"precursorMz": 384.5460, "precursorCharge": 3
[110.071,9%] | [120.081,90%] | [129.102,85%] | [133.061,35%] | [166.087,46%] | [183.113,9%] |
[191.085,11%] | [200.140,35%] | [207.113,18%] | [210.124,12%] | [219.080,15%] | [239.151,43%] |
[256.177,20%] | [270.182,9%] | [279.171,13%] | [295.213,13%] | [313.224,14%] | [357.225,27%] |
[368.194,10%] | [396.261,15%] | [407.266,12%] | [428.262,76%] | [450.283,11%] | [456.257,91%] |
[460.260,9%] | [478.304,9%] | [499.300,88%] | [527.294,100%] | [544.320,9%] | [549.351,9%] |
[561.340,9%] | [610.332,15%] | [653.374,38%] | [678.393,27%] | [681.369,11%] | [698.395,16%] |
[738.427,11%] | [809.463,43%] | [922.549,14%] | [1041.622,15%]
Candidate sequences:
* VREAAM(+15.99)AKLF (0.99)
Molecular formula: C51H86N14O14S; Precursor mass error: -0.6 ppm; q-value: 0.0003; Order taken from the database: V1-R2, E3-A4
Explained peaks: b5 527.294 | b4 456.257 | b2-NH3 2+ 120.081 | a5 499.300 | a4 428.262 | y1 166.087 | b8-CH4SO 809.463 | b2-NH3 239.151 | AK internal 200.140 | a3 357.225 | b2 256.177 | AM(+15.99) internal 219.080 | b6-CH4SO 610.332 | AKL internal 313.224 | b9-CH4SO 922.549 | y2 279.171 | y3 407.266 | AM(+15.99)-CO internal 191.085 | b7-CH4SO 681.369 | b3-NH3 368.194 | y5-CH4SO 561.340 | y4 478.304 | M(+15.99)AKL internal 460.260

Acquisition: The sample is from Caenorhabditis elegans. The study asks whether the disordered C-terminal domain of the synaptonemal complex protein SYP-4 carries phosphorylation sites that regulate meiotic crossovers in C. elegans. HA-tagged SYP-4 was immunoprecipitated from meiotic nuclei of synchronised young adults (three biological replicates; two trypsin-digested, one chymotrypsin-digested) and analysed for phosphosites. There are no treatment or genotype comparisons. Protein digestion was performed with chymotrypsin.